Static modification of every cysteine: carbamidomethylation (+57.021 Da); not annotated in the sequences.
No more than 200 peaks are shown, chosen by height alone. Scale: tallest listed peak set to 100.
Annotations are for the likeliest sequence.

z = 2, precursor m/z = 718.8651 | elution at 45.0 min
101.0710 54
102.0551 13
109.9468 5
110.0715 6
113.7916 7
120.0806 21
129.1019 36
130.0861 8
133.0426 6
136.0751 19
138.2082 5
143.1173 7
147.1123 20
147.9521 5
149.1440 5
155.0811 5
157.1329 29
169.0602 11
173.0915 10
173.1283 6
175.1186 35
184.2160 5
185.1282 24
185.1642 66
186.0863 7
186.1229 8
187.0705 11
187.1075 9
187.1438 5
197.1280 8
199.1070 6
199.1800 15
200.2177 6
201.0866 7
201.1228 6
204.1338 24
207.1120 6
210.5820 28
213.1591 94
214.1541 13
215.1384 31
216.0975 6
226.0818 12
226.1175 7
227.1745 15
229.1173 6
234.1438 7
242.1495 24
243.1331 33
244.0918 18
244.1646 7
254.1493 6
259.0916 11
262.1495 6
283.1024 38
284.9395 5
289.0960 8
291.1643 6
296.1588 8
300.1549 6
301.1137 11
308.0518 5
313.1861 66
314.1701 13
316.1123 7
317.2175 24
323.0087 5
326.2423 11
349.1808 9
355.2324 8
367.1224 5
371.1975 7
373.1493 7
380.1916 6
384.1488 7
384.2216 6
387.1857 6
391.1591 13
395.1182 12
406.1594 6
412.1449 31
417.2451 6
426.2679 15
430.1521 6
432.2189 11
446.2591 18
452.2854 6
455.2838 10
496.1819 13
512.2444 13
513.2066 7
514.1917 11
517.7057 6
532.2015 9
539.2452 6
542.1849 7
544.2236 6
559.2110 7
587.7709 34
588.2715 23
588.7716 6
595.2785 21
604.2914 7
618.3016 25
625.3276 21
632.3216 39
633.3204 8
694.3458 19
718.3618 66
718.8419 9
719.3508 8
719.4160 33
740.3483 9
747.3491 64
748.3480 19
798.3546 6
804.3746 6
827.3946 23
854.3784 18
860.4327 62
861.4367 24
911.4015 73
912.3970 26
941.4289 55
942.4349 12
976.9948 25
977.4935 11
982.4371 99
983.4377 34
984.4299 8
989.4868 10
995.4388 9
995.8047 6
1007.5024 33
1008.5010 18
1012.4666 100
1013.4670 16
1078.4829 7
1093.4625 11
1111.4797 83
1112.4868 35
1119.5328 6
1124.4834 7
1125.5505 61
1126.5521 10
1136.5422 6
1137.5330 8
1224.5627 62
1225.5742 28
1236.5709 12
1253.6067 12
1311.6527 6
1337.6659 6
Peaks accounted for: no ion series assigned
Suggested sequence: no reliable match
Neutral mass: 1435.716 Da

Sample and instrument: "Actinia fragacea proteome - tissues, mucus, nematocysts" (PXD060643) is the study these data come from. Source organism: Actinia fragacea. Recorded for this sample: material: nematocysts; extract: SDT buffer protein extract, trypsin digest. Protein digestion was performed with trypsin. The instrument used was Q Exactive HF.